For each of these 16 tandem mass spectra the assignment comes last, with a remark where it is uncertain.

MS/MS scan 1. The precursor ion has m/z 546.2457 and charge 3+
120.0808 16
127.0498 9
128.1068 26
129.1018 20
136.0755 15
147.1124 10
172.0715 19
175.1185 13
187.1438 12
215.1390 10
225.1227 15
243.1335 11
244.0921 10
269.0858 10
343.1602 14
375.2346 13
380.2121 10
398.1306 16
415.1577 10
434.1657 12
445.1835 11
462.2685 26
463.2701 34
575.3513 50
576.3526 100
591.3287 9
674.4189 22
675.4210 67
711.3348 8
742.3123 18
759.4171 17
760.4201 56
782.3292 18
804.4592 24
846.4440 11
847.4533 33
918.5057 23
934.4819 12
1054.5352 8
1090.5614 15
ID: GHYSPAEINDD[Carbamidomethyl]FSK (confidence 0.20); GHYSPAEIND[Carbamidomethyl]DFSK (confidence 0.20)
Too few site-determining ions to place the modification firmly.
Fragment ions (top candidate):
129.1018 y1-18
782.3292 y6
742.3123 b7
120.0808 imm F
136.0755 imm Y
445.1835 b4
147.1124 y1

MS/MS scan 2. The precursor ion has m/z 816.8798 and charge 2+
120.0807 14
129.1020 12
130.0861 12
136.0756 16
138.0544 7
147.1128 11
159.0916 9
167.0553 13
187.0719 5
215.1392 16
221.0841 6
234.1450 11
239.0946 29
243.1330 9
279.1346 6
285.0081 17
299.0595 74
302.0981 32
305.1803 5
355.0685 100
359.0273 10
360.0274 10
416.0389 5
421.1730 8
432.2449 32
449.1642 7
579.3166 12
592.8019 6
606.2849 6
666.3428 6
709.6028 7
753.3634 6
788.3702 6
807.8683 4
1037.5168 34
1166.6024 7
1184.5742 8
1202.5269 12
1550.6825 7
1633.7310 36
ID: ADDFFGTD[Carbamidomethyl]KFPTSK (confidence 0.55); ADDFFGTDK[Carbamidomethyl]FPTSK (confidence 0.15)
Too few site-determining ions to place the modification firmly.
Fragment ions (top candidate):
1037.5168 y9
302.0981 b3
432.2449 y4
120.0807 imm F
129.1020 y1-18
130.0861 y1-17
579.3166 y5
147.1128 y1
234.1450 y2
1184.5742 y10
421.1730 a4
449.1642 b4
1166.6024 y10-18
592.8019 y10^2
666.3428 y11^2
187.0719 b2
807.8683 precursor-18^2

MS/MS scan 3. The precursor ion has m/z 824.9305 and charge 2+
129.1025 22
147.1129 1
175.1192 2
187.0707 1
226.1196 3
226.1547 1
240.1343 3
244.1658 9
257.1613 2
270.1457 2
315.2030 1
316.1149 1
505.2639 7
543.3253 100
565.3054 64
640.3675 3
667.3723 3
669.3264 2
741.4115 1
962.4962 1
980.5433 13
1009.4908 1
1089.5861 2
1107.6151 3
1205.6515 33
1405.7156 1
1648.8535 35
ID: S[Formyl]AEKPQPAATPVEAPK (confidence 0.50); [Formyl]-SAEKPQPAATPVEAPK (confidence 0.35)
Too few site-determining ions to place the modification firmly.
Fragment ions (top candidate):
1648.8535 precursor
1205.6515 y12
129.1025 y1-18
980.5433 y10
244.1658 y2
640.3675 y6
240.1343 int(PAA)
667.3723 y13^2
270.1457 int(ATP)
669.3264 b6
316.1149 b3
1009.4908 b10
187.0707 b2
147.1129 y1
226.1547 y2-18
741.4115 y7
1405.7156 b14
315.2030 y3

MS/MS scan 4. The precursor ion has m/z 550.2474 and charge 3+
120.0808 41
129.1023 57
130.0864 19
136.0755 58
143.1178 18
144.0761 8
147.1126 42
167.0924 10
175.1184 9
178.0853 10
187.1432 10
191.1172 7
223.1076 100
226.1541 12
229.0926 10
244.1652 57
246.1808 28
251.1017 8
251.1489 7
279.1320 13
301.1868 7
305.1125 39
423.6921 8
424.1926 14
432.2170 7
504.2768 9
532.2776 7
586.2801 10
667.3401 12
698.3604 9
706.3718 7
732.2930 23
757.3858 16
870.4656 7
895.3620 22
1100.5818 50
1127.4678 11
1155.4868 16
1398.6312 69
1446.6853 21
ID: SYSSH[Carbamidomethyl]TFDYPYPK (confidence 0.15); SYSSHTFD[Carbamidomethyl]YPYPK (confidence 0.15)
Too few site-determining ions to place the modification firmly.
Fragment ions (top candidate):
223.1076 a2
1398.6312 y11
136.0755 imm Y
129.1023 y1-18
244.1652 y2
147.1126 y1
120.0808 imm F
130.0864 y1-17
226.1541 y2-18
667.3401 y5
504.2768 y4
251.1017 b2

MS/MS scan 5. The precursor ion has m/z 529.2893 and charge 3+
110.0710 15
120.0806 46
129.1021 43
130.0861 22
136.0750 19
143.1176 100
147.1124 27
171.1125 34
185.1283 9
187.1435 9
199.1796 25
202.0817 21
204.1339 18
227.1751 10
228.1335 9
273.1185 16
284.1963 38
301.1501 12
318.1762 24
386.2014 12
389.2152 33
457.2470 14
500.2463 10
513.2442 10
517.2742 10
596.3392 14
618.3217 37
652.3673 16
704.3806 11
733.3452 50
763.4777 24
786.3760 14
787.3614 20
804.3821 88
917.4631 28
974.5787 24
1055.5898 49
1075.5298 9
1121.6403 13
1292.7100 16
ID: no confident match

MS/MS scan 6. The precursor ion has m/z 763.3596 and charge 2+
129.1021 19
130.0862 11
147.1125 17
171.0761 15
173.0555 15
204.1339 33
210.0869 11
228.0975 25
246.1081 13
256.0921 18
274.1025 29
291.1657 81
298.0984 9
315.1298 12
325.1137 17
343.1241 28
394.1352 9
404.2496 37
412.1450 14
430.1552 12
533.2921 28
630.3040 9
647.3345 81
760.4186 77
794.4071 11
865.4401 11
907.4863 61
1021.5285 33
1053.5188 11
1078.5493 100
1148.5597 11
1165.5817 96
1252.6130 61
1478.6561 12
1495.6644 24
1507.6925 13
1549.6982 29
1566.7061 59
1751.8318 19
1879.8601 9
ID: S[Formyl]GTSSGNFLNELSGK (confidence 0.45); [Formyl]-SGTSSGNFLNELSGK (confidence 0.45)
Too few site-determining ions to place the modification firmly.
Fragment ions (top candidate):
1078.5493 y10
1165.5817 y11
647.3345 y6
291.1657 y3
760.4186 y7
907.4863 y8
1252.6130 y12
404.2496 y4
1021.5285 y9
204.1339 y2
274.1025 b3
533.2921 y5
343.1241 b4-18
129.1021 y1-18
256.0921 b3-18
147.1125 y1
173.0555 b2
246.1081 a3
430.1552 b5-18
1148.5597 y11-17
130.0862 y1-17
630.3040 y6-17

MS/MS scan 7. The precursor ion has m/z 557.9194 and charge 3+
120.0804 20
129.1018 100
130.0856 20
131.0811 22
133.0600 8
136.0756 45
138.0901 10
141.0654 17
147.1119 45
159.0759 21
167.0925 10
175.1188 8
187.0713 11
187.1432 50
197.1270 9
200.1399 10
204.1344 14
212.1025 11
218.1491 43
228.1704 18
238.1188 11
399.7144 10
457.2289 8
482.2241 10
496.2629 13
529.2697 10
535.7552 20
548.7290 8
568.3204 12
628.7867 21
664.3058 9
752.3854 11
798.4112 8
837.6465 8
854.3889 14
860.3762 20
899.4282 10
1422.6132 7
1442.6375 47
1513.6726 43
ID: GTADAGEHVSD[Carbamidomethyl]EIDAK (confidence 0.20); GTADAGEH[Carbamidomethyl]VSDEIDAK (confidence 0.20); GTADAGEHVSDEID[Carbamidomethyl]AK (confidence 0.15); GTADAGEHVSDE[Carbamidomethyl]IDAK (confidence 0.15)
Too few site-determining ions to place the modification firmly.
Fragment ions (top candidate):
129.1018 y1-18
1442.6375 y13
147.1119 y1
218.1491 y2
1513.6726 y14
131.0811 a2
628.7867 y11^2
159.0759 b2
130.0856 y1-17
535.7552 y9^2
141.0654 b2-18
212.1025 b3-18
187.0713 int(AD)
167.0925 y3^2
200.1399 y2-18
664.3058 y12^2

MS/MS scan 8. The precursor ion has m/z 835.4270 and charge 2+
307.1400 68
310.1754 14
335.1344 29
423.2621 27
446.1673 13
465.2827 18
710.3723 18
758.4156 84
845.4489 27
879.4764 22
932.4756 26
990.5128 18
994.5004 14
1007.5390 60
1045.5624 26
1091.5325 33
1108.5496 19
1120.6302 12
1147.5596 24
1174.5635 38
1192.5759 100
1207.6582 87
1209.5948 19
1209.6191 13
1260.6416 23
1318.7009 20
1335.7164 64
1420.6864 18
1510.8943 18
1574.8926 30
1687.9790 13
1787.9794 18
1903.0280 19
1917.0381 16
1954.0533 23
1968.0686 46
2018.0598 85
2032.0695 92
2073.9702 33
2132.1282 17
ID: [Carbamidomethyl]-NYQSLQDDLILYK (confidence 0.30)
Fragment ions:
1207.6582 y10
307.1400 a2
1335.7164 y11
1007.5390 y8
335.1344 b2
423.2621 y3
879.4764 y7
1318.7009 y11-17
990.5128 y8-17
310.1754 y2
446.1673 b3-17
1120.6302 y9

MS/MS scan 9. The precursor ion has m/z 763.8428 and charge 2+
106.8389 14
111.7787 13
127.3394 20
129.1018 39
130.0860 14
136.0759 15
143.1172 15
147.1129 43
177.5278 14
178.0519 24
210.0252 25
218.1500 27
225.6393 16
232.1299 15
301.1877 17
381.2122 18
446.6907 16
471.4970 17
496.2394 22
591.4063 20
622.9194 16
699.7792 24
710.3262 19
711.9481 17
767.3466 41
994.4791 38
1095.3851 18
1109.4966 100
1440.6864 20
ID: GGVGM[Oxidation]DNID[Carbamidomethyl]VDYAK (confidence 0.65)
Fragment ions:
1109.4966 y9
147.1129 y1
767.3466 y6
129.1018 y1-18
994.4791 y8
218.1500 y2
496.2394 y4
381.2122 y3
136.0759 imm Y
130.0860 y1-17

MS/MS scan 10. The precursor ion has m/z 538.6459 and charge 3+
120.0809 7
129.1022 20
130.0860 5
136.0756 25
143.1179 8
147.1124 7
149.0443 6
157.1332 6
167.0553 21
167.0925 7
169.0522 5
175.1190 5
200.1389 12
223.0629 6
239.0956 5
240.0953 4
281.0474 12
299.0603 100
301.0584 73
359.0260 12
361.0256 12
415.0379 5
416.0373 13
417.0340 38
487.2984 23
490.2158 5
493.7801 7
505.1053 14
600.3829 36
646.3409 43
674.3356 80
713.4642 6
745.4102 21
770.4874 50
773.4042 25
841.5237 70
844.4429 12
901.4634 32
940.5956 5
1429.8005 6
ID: ALH[Carbamidomethyl]GTHVAGIIAQIR (confidence 0.30); ALHGTH[Carbamidomethyl]VAGIIAQIR (confidence 0.30); [Carbamidomethyl]-ALHGTHVAGIIAQIR (confidence 0.10)
Too few site-determining ions to place the modification firmly.
Fragment ions (top candidate):
674.3356 b6
841.5237 y8
770.4874 y7
646.3409 a6
600.3829 y5
901.4634 b9
773.4042 b7
487.2984 y4
745.4102 a7
844.4429 b8
1429.8005 y13
713.4642 y6
157.1332 a2
175.1190 y1
490.2158 int(H[Carbamidomethyl]GTH)
940.5956 y9

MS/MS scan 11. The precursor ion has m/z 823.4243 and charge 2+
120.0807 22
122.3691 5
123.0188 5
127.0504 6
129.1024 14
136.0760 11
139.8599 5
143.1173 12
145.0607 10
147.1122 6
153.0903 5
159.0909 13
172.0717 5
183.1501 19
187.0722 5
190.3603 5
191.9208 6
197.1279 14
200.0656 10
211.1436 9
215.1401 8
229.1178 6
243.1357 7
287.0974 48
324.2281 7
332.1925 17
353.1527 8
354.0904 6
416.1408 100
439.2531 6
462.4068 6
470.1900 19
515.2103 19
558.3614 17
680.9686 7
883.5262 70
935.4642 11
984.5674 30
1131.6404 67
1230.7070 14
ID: [Carbamidomethyl]-DNEVFTPIDLINAK (confidence 0.45); D[Carbamidomethyl]NEVFTPIDLINAK (confidence 0.30)
Too few site-determining ions to place the modification firmly.
Fragment ions (top candidate):
416.1408 b3
883.5262 y8
1131.6404 y10
287.0974 b2
984.5674 y9
120.0807 imm F
183.1501 int(PI-28)
515.2103 b4
558.3614 y5
332.1925 y3
1230.7070 y11
129.1024 y1-18
145.0607 a1
211.1436 int(PI)
147.1122 y1
439.2531 int(PIDL)
229.1178 int(EV)

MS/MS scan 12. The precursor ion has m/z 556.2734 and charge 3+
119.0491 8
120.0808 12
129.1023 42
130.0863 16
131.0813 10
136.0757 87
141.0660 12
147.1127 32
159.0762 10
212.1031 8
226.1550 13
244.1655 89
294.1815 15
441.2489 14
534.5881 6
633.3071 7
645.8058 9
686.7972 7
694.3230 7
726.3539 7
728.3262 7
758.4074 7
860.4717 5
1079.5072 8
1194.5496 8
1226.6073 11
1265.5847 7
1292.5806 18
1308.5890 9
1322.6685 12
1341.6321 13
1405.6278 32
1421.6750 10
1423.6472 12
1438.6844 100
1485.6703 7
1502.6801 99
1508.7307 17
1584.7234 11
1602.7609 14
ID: GTADAGEH[Carbamidomethyl]IVDGKDPK (confidence 0.20); GTADAGE[Carbamidomethyl]HIVDGKDPK (confidence 0.10); GTAD[Carbamidomethyl]AGEHIVDGKDPK (confidence 0.05)
Too few site-determining ions to place the modification firmly.
Fragment ions (top candidate):
1502.6801 b15-18
244.1655 y2
129.1023 y1-18
1405.6278 b14-18
147.1127 y1
1508.7307 y14
130.0863 y1-17
226.1550 y2-18
141.0660 b2-18
1322.6685 y12
1423.6472 b14
131.0813 a2
159.0762 b2
645.8058 b13-18^2
212.1031 b3-18
758.4074 y7

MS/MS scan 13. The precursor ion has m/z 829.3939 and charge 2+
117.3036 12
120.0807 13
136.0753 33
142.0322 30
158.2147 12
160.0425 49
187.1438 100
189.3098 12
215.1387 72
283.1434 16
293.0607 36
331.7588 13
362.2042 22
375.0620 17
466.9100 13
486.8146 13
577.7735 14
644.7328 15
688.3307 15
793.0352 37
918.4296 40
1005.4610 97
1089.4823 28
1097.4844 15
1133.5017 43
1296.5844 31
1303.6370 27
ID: TIFYQSTENGS[Formyl]INR (confidence 0.35)
Fragment ions:
187.1438 a2
1005.4610 y9
215.1387 b2
1133.5017 y10
918.4296 y8
136.0753 imm Y
1296.5844 y11
362.2042 b3
688.3307 y6
120.0807 imm F

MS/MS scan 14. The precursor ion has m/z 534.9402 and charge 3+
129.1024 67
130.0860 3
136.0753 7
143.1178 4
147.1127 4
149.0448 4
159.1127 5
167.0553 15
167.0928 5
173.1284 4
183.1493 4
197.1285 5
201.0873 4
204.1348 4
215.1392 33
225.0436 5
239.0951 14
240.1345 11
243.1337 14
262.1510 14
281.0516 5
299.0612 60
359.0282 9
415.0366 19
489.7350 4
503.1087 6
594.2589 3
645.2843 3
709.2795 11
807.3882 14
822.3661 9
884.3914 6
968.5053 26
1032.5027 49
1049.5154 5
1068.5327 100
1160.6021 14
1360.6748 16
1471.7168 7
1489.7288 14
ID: LEAEKPIIDE[Carbamidomethyl]M[Oxidation]NK (confidence 0.65); LEAEKPIID[Carbamidomethyl]EM[Oxidation]NK (confidence 0.05)
Too few site-determining ions to place the modification firmly.
Fragment ions (top candidate):
129.1024 y1-18
1032.5027 y8
215.1392 a2
968.5053 y8-64
1360.6748 y11
1489.7288 y12
243.1337 b2
1160.6021 y9
709.2795 y5
822.3661 y6
1471.7168 y12-18
147.1127 y1
645.2843 y5-64
594.2589 y4
130.0860 y1-17

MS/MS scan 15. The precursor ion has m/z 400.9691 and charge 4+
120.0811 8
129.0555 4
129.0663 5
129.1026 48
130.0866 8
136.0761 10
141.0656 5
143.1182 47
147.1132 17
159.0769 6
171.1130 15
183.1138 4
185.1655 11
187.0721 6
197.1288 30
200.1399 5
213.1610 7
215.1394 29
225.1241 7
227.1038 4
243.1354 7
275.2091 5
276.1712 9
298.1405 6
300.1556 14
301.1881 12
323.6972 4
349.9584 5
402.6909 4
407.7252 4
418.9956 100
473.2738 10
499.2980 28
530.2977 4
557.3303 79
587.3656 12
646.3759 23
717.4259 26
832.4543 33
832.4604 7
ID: GIELENIDAAD[Carbamidomethyl]KKK (confidence 0.55); GIELENIDAADK[Carbamidomethyl]KK (confidence 0.15)
Too few site-determining ions to place the modification firmly.
Fragment ions (top candidate):
129.1026 y1-18
143.1182 a2
832.4543 y7
215.1394 int(IE-28)
717.4259 y6
147.1132 y1
171.1130 b2
300.1556 b3
473.2738 y8^2
130.0866 y1-17
225.1241 int(IE-18)
243.1354 int(IE)
159.0769 int(DA-28)
187.0721 int(DA)
275.2091 y2
323.6972 y5^2
407.7252 y7-18^2
530.2977 y9^2

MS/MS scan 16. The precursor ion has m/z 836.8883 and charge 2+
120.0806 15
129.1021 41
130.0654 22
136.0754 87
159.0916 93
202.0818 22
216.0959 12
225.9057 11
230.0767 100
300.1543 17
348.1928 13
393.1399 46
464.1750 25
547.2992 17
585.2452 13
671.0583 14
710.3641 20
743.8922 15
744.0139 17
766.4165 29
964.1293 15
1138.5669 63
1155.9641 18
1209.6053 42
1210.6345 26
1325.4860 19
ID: [Carbamidomethyl]-GDYAADEALYTVEAK (confidence 0.20); GD[Carbamidomethyl]YAADEALYTVEAK (confidence 0.15)
Too few site-determining ions to place the modification firmly.
Fragment ions (top candidate):
230.0767 b2
136.0754 imm Y
1138.5669 y10
393.1399 b3
1209.6053 y11
129.1021 y1-18
464.1750 b4
202.0818 a2
710.3641 y6
300.1543 int(VEA)
547.2992 y5
348.1928 int(ALY)

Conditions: Sample: Flavobacterium johnsoniae. enzyme=trypsin. Measurements were performed with Q Exactive Plus as the instrument. The peak lists were processed by MaxQuant, which moves fragments of known charge to their 1+ m/z.